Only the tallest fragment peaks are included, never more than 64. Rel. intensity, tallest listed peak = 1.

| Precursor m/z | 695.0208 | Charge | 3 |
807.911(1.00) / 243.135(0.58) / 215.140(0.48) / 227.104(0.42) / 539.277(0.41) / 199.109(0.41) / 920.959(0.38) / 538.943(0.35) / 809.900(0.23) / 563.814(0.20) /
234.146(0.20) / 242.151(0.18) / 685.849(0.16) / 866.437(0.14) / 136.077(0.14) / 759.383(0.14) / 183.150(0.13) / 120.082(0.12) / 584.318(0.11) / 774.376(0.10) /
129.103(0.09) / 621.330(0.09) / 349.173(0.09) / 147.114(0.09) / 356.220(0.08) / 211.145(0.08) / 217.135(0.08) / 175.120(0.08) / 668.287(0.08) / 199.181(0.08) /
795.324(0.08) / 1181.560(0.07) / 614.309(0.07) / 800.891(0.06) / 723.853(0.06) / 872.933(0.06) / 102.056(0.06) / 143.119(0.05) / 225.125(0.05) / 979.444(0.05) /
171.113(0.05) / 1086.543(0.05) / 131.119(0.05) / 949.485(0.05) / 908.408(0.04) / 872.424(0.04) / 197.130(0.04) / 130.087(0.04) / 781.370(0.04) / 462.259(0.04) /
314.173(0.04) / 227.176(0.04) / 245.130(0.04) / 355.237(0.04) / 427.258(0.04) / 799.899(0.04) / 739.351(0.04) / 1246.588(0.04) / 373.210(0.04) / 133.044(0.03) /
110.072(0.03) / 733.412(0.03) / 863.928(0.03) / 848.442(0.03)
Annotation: y14++ = 807.911, b2+ = 243.135, a2+ = 215.140, int. EP = 227.104, int. EP-CO = 199.109, y16++ = 920.959, y10++ = 563.814, y12++ = 685.849, y13++ = 759.383, imm(F) = 120.082, y6+ = 584.318, y11++ = 621.330, int. PF-CO = 217.135, y1+ = 175.120, int. LL-CO = 199.181, y16+++ = 614.309, y15++ isotope = 872.933, imm(E) = 102.056, b2-H2O+ = 225.125, y15++ = 872.424, int. LL = 227.176, int. PF = 245.130, y8++ = 427.258, imm(C(cam)) = 133.044
Sequence: IEPEPFEN[Deamidated]C[Carbamidomethyl]LLRPGSPAR (confidence 99%)
Modified residues: deamidation on N8 and carbamidomethylation on C9; Elemental formula: C91H143N25O29S; Bonds covered: 10 of 17; From protein: Glutathione synthetase (GSS, P48637); Neutral mass: 2082.041 Da; Residues whose order the peaks leave open: I1-E2, C9-L10, L11-R12, P13-A17

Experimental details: The sample was sourced from Homo sapiens. Sample conditions: method: Q Exactive, LC-MS/MS. The proteins underwent trypsin digestion. MS/MS fragmentation: HCD.